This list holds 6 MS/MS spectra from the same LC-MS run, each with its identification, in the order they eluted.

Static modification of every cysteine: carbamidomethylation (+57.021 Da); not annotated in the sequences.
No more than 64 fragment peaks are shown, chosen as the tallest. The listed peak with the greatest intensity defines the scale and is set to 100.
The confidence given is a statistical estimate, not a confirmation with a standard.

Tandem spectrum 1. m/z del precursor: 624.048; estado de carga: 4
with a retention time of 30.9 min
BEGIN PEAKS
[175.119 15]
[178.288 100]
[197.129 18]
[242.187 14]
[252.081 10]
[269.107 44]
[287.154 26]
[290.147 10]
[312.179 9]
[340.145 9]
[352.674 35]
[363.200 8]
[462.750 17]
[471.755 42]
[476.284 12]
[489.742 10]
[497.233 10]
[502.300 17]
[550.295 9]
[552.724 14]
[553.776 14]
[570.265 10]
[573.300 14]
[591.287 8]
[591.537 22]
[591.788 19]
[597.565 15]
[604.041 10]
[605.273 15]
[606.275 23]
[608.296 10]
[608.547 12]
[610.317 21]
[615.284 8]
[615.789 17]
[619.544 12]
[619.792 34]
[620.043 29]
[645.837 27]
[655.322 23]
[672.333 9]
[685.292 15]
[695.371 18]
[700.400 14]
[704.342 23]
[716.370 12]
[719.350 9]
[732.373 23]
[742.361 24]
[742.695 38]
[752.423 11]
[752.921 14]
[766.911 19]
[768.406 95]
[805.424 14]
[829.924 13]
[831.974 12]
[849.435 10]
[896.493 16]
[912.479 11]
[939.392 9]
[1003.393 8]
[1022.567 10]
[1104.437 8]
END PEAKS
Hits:
- MHAEGRPVDILAVTGNM[Oxidation]DEEHR (prob. 0.99)
Mods: oxidation on M17 | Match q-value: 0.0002
Peak annotations: 269.107 = b2 | 742.695 = y20+++ isotope | 619.792 = p-NH3++++ | 620.043 = p-NH3++++ isotope | 645.837 = b12++ | 742.361 = y20+++ | 591.537 = y21++++ isotope | 610.317 = b11++ | 591.788 = y21++++ 2nd isotope | 695.371 = b13++ | 175.119 = y1 | 685.292 = y5 | 553.776 = b10++ | 552.724 = y9++ | 619.544 = p-H2O++++ | 497.233 = b9++ | 570.265 = y4 | 312.179 = y2 | 939.392 = y8-CH4SO | 340.145 = b3 | 591.287 = y21++++ | 1003.393 = y8 | 1104.437 = y9

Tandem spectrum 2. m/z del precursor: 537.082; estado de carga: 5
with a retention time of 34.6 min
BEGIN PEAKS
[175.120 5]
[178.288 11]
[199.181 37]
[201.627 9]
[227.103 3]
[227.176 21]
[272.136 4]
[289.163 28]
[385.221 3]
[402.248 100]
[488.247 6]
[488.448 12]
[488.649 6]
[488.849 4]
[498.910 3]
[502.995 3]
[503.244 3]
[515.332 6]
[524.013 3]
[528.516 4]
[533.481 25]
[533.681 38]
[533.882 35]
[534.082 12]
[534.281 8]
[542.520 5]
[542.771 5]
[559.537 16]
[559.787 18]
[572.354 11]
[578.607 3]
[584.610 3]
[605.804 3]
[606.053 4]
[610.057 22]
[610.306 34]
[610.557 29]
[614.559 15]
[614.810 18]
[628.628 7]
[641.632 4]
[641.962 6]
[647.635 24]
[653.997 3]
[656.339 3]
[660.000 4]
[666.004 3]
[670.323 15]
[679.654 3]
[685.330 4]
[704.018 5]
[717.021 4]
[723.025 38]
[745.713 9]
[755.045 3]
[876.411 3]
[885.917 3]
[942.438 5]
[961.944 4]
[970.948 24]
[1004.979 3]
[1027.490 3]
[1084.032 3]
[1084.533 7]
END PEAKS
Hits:
- ILPELKDDKEISSHDSSTNGLINR (prob. 0.90)
Mods: none | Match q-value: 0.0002
Peak annotations: 402.248 = y3 | 723.025 = b20+++ | 533.681 = p-NH3^5 | 199.181 = a2 | 533.882 = p-NH3^5 isotope | 289.163 = y2 | 533.481 = p-H2O^5 | 227.176 = b2 | 534.082 = p-NH3^5 2nd isotope | 572.354 = y5 | 201.627 = y3++ | 534.281 = p-NH3^5 3rd isotope | 1084.533 = b20++ isotope | 515.332 = y4 | 704.018 = b19+++ | 175.120 = y1 | 272.136 = y2-NH3 | 685.330 = y13-H2O++ | 1084.032 = b20++ | 227.103 = int PE | 666.004 = b18+++ | 385.221 = y3-NH3

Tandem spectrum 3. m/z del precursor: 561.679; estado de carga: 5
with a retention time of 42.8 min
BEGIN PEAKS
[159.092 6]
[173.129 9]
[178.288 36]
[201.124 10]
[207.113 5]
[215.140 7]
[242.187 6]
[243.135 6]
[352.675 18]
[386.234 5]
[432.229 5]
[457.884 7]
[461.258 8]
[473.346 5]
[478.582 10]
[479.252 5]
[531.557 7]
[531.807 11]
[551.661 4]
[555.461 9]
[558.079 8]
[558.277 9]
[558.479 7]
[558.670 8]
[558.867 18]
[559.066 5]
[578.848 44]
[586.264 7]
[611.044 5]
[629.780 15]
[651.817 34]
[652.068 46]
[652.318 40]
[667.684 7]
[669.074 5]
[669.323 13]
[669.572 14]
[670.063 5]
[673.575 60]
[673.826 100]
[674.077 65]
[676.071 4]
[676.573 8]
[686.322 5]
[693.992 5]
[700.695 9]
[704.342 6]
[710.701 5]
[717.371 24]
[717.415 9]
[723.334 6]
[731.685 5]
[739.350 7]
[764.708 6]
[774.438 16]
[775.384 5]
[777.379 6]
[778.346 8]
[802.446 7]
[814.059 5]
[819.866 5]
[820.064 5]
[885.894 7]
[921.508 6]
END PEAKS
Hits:
- ISFQIHTYEHDPAETNFGDEVVKK (prob. 0.90)
Mods: none | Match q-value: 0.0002
Peak annotations: 717.371 = y13++ | 774.438 = y7 | 201.124 = b2 | 478.582 = y13+++ | 717.415 = y6 | 173.129 = a2 | 558.277 = p-NH3^5 | 558.079 = p-H2O^5 | 461.258 = y8++ | 558.479 = p-NH3^5 isotope | 457.884 = b11+++ | 739.350 = y19+++ | 921.508 = y8 | 686.322 = b11++ | 473.346 = y4

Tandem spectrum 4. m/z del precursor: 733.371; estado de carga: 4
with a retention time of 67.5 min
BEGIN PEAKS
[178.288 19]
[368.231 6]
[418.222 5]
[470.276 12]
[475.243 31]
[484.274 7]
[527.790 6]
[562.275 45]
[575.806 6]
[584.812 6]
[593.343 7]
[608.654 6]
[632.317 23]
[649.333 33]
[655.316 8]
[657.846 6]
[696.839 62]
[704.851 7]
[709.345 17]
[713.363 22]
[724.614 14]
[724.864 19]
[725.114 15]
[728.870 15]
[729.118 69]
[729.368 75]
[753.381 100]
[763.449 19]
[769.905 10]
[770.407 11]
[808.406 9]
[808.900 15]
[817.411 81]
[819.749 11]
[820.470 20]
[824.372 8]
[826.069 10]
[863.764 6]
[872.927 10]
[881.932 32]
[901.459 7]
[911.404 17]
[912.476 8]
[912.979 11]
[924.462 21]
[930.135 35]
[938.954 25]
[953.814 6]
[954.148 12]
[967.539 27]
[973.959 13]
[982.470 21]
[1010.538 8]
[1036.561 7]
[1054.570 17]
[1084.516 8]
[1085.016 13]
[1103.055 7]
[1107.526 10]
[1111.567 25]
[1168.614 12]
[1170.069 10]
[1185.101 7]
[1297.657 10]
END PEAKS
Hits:
- AASLLHGLGFSNEQLERPVSDFSGGWR (prob. 0.99)
Mods: none | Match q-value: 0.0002
Peak annotations: 753.381 = y13++ | 817.411 = y14++ | 729.368 = p-NH3++++ isotope | 729.118 = p-NH3++++ | 696.839 = y12++ | 562.275 = y5 | 930.135 = y25+++ | 649.333 = b13++ | 881.932 = y15++ | 475.243 = y4 | 967.539 = b10 | 1111.567 = b21++ | 938.954 = y16++ | 632.317 = y11++ | 713.363 = b14++ | 982.470 = y17++ | 820.470 = b9 | 763.449 = b8 | 709.345 = y6 | 1054.570 = b11 | 911.404 = y8 | 728.870 = p-H2O++++ | 808.900 = y14-NH3++ | 1085.016 = y19++ isotope | 973.959 = y17-NH3++ | 954.148 = y26+++ isotope | 1168.614 = b12 | 770.407 = b15++ isotope | 912.979 = b17++ isotope | 1297.657 = b13 | 872.927 = y15-H2O++ | 769.905 = b15++ | 1107.526 = y10 | 808.406 = y14-H2O++ | 912.476 = b17++ | 1010.538 = b19++ | 1084.516 = y19++ | 655.316 = y17+++ | 824.372 = y7 | 1103.055 = b21-NH3++ | 593.343 = b6 | 484.274 = b10++ | 704.851 = b14-NH3++ | 1185.101 = b22++ | 1036.561 = b11-H2O | 575.806 = b12-H2O++ | 584.812 = b12++ | 527.790 = b11++ | 608.654 = b17+++ | 953.814 = y26+++ | 418.222 = y3

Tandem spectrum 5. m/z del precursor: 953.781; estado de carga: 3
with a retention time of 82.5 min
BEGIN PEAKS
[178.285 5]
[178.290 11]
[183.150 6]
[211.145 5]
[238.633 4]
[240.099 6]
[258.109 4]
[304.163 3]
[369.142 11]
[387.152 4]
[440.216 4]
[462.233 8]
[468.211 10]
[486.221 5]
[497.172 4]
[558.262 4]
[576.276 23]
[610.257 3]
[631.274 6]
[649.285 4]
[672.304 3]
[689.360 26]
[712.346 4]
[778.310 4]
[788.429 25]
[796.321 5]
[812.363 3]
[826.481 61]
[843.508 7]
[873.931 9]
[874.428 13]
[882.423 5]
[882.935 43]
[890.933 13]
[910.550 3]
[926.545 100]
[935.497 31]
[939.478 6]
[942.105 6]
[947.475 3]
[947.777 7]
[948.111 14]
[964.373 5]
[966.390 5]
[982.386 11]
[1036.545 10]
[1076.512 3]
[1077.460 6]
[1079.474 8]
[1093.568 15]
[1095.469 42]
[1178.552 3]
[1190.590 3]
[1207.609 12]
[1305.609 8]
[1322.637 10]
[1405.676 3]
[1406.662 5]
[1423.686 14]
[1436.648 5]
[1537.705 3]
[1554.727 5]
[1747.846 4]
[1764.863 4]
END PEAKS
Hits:
- EQEVYM[Oxidation]GEIPLMTDNGTFVINGTER (prob. 0.99)
Mods: oxidation on M6 | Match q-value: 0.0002
Peak annotations: 882.935 = y16++ | 1095.469 = b9 | 935.497 = y8 | 689.360 = y6 | 788.429 = y7 | 576.276 = y5 | 1093.568 = y10 | 948.111 = p-NH3+++ | 1423.686 = y13 | 874.428 = y16-NH3++ | 1207.609 = y11 | 982.386 = b8 | 369.142 = b3-H2O | 468.211 = b4-H2O | 1322.637 = y12 | 1036.545 = y9 | 873.931 = y16-H2O++ | 1305.609 = b11 | 462.233 = y4 | 947.777 = p-H2O+++ | 1077.460 = b9-H2O | 631.274 = b5-H2O | 240.099 = b2-H2O | 939.478 = y17++ | 183.150 = int IP-CO | 211.145 = int IP | 964.373 = b8-H2O | 486.221 = b4 | 796.321 = b6 | 1554.727 = y14 | 1406.662 = y13-NH3 | 1436.648 = b12 | 649.285 = b5 | 712.346 = y13++ | 1747.846 = y16-NH3 | 1764.863 = y16 | 558.262 = y5-H2O | 258.109 = b2 | 387.152 = b3 | 778.310 = b6-H2O | 497.172 = int YM[Oxidation]GE | 304.163 = y2 | 1537.705 = b13 | 672.304 = int PLMTDN | 1405.676 = y13-H2O | 1178.552 = y21-H2O++ | 1190.590 = y11-NH3

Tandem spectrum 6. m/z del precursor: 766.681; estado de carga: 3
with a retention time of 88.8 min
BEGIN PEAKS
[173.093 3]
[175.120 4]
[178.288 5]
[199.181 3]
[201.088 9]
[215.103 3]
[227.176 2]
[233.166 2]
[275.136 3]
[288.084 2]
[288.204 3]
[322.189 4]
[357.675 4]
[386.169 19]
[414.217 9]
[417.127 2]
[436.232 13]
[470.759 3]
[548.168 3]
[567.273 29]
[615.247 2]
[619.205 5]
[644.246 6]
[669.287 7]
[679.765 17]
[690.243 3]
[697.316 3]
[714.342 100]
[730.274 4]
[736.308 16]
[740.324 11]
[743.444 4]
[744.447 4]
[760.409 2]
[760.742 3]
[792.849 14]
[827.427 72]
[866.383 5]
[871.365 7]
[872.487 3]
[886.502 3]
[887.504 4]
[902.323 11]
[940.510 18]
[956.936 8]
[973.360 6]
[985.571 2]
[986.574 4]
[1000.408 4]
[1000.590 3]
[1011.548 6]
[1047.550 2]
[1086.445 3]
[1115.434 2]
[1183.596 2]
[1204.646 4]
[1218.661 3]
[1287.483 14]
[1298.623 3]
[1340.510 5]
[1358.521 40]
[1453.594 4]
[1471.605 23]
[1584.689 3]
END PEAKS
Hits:
- AEGQPDAAMEDGDALIFMNFR (prob. 0.99)
Mods: none | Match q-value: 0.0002
Peak annotations: 714.342 = y5 | 827.427 = y6 | 1358.521 = b14 | 567.273 = y4 | 1471.605 = b15 | 386.169 = b4 | 940.510 = y7 | 1287.483 = b13 | 436.232 = y3 | 740.324 = b8 | 201.088 = b2 | 414.217 = y6++ | 956.936 = y17++ | 871.365 = b9 | 669.287 = b7 | 1011.548 = y8 | 1340.510 = b14-H2O | 322.189 = y2 | 175.120 = y1 | 1000.408 = b10 | 1453.594 = b15-H2O | 357.675 = y5++ | 173.093 = a2 | 1298.623 = y11 | 470.759 = y7++ | 199.181 = int LI-CO | 1584.689 = b16 | 697.316 = y5-NH3 | 417.127 = int EDGD | 1115.434 = b11 | 1183.596 = y10 | 615.247 = int PDAAME | 288.084 = int DGD | 227.176 = int LI

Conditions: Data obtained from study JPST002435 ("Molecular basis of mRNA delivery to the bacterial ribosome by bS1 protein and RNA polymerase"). This one is from Escherichia coli. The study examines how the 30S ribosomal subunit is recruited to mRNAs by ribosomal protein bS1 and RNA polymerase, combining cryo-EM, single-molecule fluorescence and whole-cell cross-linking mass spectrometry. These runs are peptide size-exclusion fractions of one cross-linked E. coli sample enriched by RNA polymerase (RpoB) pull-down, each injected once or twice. Recorded for this sample: fraction: peptide SEC fraction 8. enzyme=trypsin. Setup: Orbitrap Fusion Lumos, HCD.